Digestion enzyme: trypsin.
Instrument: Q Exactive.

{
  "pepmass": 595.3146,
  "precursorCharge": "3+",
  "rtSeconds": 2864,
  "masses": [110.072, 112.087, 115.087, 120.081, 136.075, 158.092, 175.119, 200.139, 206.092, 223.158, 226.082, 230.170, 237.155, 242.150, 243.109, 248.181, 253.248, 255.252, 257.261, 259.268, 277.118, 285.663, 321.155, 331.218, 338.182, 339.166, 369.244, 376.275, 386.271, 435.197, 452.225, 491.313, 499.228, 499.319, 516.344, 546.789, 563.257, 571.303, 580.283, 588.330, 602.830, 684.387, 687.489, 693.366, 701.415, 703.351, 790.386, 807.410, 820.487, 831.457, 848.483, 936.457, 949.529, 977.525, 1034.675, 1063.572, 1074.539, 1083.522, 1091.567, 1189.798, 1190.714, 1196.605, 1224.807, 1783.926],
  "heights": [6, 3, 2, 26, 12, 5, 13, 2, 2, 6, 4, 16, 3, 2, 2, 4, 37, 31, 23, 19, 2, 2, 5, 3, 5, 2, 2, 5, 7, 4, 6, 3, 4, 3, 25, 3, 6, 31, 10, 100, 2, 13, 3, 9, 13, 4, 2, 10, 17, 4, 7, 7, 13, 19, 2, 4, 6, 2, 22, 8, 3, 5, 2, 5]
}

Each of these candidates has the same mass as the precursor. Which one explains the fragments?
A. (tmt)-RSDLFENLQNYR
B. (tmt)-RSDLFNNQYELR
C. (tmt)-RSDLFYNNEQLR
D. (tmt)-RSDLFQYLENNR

Option A.

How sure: very high, 99%
Peak annotations:
immonium R-NH3: 112.09
immonium F: 120.08
immonium Y: 136.08
y1-NH3: 158.09
y1: 175.12
tag ion: 230.17
b2(2+): 237.16
int(LQ): 242.15
int(QN): 243.11
int(FE): 277.12
b3-H2O(2+): 285.66
y2-NH3: 321.16
y2: 338.18
b1: 386.27
y3-NH3: 435.20
y3: 452.23
y4-NH3: 563.26
b3-NH3: 571.30
y4: 580.28
b3: 588.33
b8(2+): 602.83
b4-NH3: 684.39
y5: 693.37
b4: 701.42
y6-NH3: 790.39
y6: 807.41
a5: 820.49
b5-NH3: 831.46
b5: 848.48
y7: 936.46
a6: 949.53
b6: 977.53
a7: 1063.57
b7-NH3: 1074.54
y8: 1083.52
b7: 1091.57
y9: 1196.61
p: 1783.93